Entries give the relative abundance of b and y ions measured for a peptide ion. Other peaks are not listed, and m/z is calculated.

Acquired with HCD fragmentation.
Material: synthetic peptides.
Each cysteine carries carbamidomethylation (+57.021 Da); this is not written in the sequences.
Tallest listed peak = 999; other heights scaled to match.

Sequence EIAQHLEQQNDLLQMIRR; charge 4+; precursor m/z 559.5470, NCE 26
175.1190 43 y1
243.1339 80 b2
290.1479 21 b5^2
352.2052 43 y5^2
386.8853 12 y9^3
408.7473 174 y6^2
429.5714 22 y10^3
465.2893 349 y7^2
472.2576 39 y11^3
515.2719 14 y12^3
522.8028 471 y8^2
552.9665 18 y13^3
575.3446 51 y4
579.2885 52 b5
579.8242 999 y9^2
598.6528 321 y14^3
641.3390 98 y15^3
643.8535 559 y10^2
665.0181 995 y16^3
702.7128 67 y17^3
707.8828 249 y11^2
772.4041 121 y12^2
821.4152 16 b7
828.9462 116 y13^2
897.4756 74 y14^2

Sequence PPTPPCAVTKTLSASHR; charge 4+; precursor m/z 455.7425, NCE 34
175.1190 695 y1
195.1128 170 b2
200.1086 77 y3^2
296.1605 250 b3
312.1779 160 y2
393.2133 239 b4
399.2099 452 y3
450.2565 223 y8^2
470.2470 387 y4
490.2660 158 b5
500.7803 335 y9^2
508.9366 225 y14^3
549.2838 69 b16^3
550.3146 117 y10^2
557.2791 850 y5
575.7999 113 b11^2
585.8331 209 y11^2
632.3419 75 b12^2
650.2966 218 b6
665.8484 115 y12^2
670.3631 569 y6
714.3748 202 y13^2
721.3338 169 b7
762.9012 199 y14^2
771.4108 999 y7
813.4250 108 y15^2
899.5057 167 y8
1000.5534 170 y9

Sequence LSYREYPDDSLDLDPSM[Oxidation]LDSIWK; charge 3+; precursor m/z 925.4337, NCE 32
147.1128 203 y1
201.1234 203 b2
333.1921 209 y2
533.3082 241 y4
546.7733 659 y9^2
613.7698 165 b10^2
648.3351 194 y5
727.8253 227 b12^2
761.4192 210 y6
812.3937 740 b6
1024.4734 144 b8
1092.5394 999 y9
1139.5004 314 b9
1207.5664 200 y10
1226.5323 323 b10
1339.6165 150 b11
1454.6434 346 b12
1682.7544 239 b14